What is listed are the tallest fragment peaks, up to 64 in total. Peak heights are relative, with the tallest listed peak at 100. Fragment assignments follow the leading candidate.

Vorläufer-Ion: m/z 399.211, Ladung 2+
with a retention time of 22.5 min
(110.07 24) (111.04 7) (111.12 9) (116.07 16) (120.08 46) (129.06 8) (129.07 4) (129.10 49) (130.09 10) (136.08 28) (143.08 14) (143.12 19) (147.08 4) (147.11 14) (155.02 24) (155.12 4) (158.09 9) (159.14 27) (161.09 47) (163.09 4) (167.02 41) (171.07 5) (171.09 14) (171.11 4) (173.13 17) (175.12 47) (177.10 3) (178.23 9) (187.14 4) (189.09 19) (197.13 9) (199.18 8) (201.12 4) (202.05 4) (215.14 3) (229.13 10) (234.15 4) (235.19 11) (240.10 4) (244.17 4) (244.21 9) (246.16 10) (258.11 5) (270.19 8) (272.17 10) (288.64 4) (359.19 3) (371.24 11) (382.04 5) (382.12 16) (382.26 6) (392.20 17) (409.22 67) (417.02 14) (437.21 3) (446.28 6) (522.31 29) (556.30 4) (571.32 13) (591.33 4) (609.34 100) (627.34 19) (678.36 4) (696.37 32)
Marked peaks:
- y5, 609.34
- y3, 409.22
- y1, 175.12
- a2, 161.09
- y6, 696.37
- y4, 522.31
- imm Y, 136.08
- b2, 189.09
- int. SI-CO, 173.13
- y3-NH3, 392.20
- y2-NH3, 229.13
- y2, 246.16
- y1-NH3, 158.09
- b3-H2O, 258.11
- int. SI, 201.12
- y6-H2O, 678.36
- y5-H2O, 591.33
Putative peptide: TSSIYAR (prob. 99%)
Elemental formula: C34H56N10O12
Bond coverage: 6 of 6
From protein: Structural maintenance of chromosomes protein 1A (Smc1a, Q9CU62)
Measured neutral mass: 796.407 Da
Order taken from the database: none

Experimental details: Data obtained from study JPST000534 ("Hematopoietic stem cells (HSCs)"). Organism: Mus musculus. Experimental condition: material: hematopoietic stem cells. The digestion used trypsin. Run on Orbitrap Fusion Lumos.